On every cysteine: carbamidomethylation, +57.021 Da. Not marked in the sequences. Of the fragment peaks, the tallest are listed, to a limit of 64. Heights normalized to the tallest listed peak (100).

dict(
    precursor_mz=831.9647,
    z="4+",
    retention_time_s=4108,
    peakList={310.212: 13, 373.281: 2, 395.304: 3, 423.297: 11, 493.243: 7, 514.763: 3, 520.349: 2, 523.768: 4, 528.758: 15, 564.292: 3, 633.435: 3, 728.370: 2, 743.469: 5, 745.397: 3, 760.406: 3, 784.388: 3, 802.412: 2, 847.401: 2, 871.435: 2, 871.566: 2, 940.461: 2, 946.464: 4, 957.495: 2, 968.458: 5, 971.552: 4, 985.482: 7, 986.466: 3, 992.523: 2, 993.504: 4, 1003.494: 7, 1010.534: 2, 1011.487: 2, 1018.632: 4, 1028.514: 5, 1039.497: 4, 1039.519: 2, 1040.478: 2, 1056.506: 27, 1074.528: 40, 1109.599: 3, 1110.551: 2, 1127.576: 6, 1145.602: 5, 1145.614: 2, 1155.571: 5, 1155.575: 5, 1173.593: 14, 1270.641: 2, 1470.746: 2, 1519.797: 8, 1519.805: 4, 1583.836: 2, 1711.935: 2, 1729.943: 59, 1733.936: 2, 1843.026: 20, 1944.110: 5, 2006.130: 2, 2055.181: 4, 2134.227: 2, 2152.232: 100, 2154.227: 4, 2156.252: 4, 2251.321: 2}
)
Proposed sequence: QVKEM(ox)LGSNAVPIVLPIGAEEDFKGVVDLIK
How sure: good
Modifications: oxidation on M5
Formula: C150H250N36O46S
Monoisotopic mass: 3323.8051 Da
Error: +7.4 ppm
Matched intensity: 74%
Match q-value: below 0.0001
Source protein: Elongation factor G (fusA, A0A3M7LG00)
Protein's organism: Chryseobacterium nematophagum
Neutral mass: 3323.830 Da
Order not shown by the fragments: Q1-L6, S8-N9, P16-I17, G18-D22, G25-D28, L29-K31
Ion assignments: y3 +LIK (373.281), y7 (743.469), y8 +K (871.566), y9 +F (1018.632), y14 (1519.797), y14(2+) (760.406), y16 +PI (1729.943), y17 +L (1843.026), y18(2+) +V (971.552), y19 +I (2055.181), y20 +P (2152.232), b6 (745.397), b7 +G (802.412), b9 +SN (1003.494), b10 +A (1074.528), b11 +V (1173.593), b12 +P (1270.641), y16-H2O (1711.935), y20-H2O (2134.227), b6-NH3 (728.370), b8-H2O (871.435), b9-H2O (985.482), b9-NH3 (986.466), b9-H2O(2+) (493.243), b10-CH4SO (1010.534), b10-H2O(2+) (528.758), b11-CH4SO (1109.599), a11 (1145.602), internal VPI (310.212), internal PIVL (423.297), internal PIVLP (520.349), internal PIVLPI (633.435)

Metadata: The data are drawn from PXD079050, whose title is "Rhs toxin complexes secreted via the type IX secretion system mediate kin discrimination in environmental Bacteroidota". The biological material was derived from Chryseobacterium nematophagum. Experimental condition: material: culture supernatant (secreted proteins); time: overnight culture; extract: TCA precipitation. Protein cleavage by trypsin. For these measurements the instrument was timsTOF HT.